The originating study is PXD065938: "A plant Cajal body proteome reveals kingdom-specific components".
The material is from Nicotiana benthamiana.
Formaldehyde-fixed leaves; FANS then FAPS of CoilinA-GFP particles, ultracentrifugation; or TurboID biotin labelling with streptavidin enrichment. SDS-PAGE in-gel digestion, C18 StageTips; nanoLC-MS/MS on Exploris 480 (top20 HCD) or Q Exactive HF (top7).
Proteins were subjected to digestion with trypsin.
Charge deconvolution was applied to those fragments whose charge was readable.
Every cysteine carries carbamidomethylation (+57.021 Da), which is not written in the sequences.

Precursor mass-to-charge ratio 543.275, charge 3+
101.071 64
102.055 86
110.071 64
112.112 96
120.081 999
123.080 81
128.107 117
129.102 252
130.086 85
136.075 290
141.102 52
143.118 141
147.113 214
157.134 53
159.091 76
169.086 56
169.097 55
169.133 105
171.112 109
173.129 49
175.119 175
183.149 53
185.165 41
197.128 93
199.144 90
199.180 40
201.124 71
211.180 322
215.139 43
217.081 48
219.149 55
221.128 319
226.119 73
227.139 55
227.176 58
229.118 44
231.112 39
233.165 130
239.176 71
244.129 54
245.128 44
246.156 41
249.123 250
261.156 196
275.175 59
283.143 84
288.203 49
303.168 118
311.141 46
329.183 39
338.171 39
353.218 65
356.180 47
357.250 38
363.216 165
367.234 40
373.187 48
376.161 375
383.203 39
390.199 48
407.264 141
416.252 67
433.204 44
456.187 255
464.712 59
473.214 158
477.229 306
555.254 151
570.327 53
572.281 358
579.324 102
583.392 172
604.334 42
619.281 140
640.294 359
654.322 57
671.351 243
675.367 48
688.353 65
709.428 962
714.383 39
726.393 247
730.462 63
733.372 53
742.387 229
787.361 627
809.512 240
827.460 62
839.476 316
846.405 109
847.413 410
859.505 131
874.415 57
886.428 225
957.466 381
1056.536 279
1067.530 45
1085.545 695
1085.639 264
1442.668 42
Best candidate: FGGNPVVAVFYSENK
Match confidence: very high
Other candidates: -
Elemental formula: C76H110N18O22
Explained intensity: 42%
Bonds covered: 11 of 14
Neutral mass: 1626.803 Da
Annotated peaks:
102.055  immonium E
120.081  immonium F
129.102  y1-H2O
130.086  y1-NH3
136.075  immonium Y
147.113  y1
244.129  y2-NH3
261.156  y2
367.234  internal PVVA
376.161  b4
390.199  y3
456.187  b5-NH3
473.214  b5
477.229  y4
555.254  b6-NH3
572.281  b6
640.294  y5
654.322  b7-NH3
671.351  b7
742.387  b8
787.361  y6
886.428  y7
957.466  y8
1056.536  y9